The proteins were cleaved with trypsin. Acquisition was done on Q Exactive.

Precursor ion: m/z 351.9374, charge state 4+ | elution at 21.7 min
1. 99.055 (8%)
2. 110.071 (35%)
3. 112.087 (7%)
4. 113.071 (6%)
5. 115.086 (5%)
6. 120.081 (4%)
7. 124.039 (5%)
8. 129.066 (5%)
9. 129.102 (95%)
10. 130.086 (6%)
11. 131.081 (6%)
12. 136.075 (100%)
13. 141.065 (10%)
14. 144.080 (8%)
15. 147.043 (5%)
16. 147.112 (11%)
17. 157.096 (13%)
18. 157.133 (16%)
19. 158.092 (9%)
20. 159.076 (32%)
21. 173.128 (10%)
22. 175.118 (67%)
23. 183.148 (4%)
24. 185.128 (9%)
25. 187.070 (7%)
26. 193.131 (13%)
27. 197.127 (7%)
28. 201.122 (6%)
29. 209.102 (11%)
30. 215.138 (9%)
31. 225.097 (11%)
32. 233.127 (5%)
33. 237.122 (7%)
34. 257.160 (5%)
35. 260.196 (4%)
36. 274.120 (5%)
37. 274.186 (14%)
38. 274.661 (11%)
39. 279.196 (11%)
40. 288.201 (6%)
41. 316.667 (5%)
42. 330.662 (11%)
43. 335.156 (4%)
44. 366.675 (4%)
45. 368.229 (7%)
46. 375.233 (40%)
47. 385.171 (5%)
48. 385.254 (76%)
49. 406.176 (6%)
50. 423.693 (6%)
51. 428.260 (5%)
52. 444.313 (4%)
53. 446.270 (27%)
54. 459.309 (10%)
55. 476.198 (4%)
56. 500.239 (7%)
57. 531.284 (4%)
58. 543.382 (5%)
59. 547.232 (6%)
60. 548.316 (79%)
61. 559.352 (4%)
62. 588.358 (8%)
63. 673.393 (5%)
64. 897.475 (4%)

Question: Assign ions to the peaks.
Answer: imm(H) (110.071), imm(R-NH3) (112.087), y1-NH3 (158.092), a2 (159.076), y1 (175.118), b2 (187.070), y2-NH3 (257.160), y2 (274.186), b7++ (366.675), y3 (375.233), b8++ (423.693), y4-H2O (428.260), y4 (446.270), HSHN internal (476.198), y5 (559.352), y6 (673.393)

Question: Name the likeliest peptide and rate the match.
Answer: DALAHSHNLATVR, very high, 99%

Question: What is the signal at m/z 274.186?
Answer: That's y2 at m/z 274.186, in other words the last 2 residues (VR), charge 1+.

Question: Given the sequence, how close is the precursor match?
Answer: The calculated m/z comes out at 351.9390, for an error of -4.6 ppm.

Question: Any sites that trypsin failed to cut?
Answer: No, none.